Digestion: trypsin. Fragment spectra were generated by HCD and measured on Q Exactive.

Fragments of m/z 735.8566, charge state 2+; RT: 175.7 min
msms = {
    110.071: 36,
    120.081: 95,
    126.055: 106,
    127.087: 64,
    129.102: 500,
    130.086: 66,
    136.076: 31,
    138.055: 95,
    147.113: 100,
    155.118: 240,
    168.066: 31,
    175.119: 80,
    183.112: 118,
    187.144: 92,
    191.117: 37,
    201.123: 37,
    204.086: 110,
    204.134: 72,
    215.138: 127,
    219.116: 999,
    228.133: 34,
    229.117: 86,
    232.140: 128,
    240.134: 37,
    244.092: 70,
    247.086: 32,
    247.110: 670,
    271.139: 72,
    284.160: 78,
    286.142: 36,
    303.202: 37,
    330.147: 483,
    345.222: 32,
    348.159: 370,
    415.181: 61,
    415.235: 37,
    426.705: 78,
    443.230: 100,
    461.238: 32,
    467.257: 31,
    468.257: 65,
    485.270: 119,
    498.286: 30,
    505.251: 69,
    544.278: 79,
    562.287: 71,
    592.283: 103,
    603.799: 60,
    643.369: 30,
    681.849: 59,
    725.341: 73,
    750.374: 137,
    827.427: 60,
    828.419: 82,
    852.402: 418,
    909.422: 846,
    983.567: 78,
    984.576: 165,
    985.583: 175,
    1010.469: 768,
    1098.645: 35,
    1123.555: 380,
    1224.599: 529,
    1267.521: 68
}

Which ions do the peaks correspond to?
y1 +R at 175.119, y2 +G at 232.140, y3 +I at 345.222, y4 +C[Carbamidomethyl] at 505.251, y5 +S at 592.283, y7 +PY at 852.402, y7(2+) at 426.705, y8 +G at 909.422, y9 +T at 1010.469, y10 +L at 1123.555, y11 +T at 1224.599, b2 +M[Oxidation]V at 247.110, b3 +T at 348.159, b4 +L at 461.238, b5 +T at 562.287, y11-18(2+) at 603.799, b2-64 at 183.112, b3-64 at 284.160, b3-18 at 330.147, b4-18 at 443.230, b5-18 at 544.278, a2 at 219.116, int(TL-28) at 187.144, int(VT) at 201.123, int(TL) at 215.138, Imm-Y at 136.076

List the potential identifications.
M[Oxidation]VTLTGPYSC[Carbamidomethyl]IGR
ID confidence: almost certain, 99%
Close rivals: nothing close

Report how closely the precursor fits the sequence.
Computed m/z 735.8576, giving -1.4 ppm error.

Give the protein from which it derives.
Superoxide dismutase [Cu-Zn] (TRIADDRAFT_38351, B3S9R7, Trichoplax adhaerens), residues 103 to 115.